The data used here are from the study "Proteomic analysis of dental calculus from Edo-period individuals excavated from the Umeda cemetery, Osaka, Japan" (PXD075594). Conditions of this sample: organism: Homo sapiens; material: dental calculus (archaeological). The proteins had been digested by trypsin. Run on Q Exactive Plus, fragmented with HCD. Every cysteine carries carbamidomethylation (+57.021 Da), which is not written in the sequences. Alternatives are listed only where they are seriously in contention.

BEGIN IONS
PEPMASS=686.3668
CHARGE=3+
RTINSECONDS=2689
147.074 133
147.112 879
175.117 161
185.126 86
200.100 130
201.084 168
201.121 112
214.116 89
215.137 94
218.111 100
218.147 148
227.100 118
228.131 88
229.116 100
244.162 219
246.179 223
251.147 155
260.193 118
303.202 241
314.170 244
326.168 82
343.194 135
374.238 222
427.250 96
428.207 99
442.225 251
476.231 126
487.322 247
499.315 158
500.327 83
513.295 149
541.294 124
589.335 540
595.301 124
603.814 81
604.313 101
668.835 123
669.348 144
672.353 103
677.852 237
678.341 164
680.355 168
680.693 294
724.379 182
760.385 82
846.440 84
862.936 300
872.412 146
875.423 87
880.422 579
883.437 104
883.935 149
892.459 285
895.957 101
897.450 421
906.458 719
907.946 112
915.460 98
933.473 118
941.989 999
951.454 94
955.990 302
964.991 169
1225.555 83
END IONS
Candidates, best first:
1. LHDRATADAVRIQYGGSVK [0.90]
Theoretical neutral mass: 2056.0814 Da | Precursor mass error: -1.4 ppm | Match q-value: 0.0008
Peak labels: y1 at 147.112; y2 at 246.179; y11++ at 589.335; y16++ at 846.440; b2 at 251.147; b8 at 880.422; b9 at 951.454; b9++ at 476.231; b11++ at 603.814; b13++ at 724.379; b16++ at 862.936; b17++ at 906.458; b18++ at 955.990; b11-NH3++ at 595.301; b17-H2O++ at 897.450; p-H2O+++ at 680.355; p-NH3+++ at 680.693; b11++ isotope at 604.313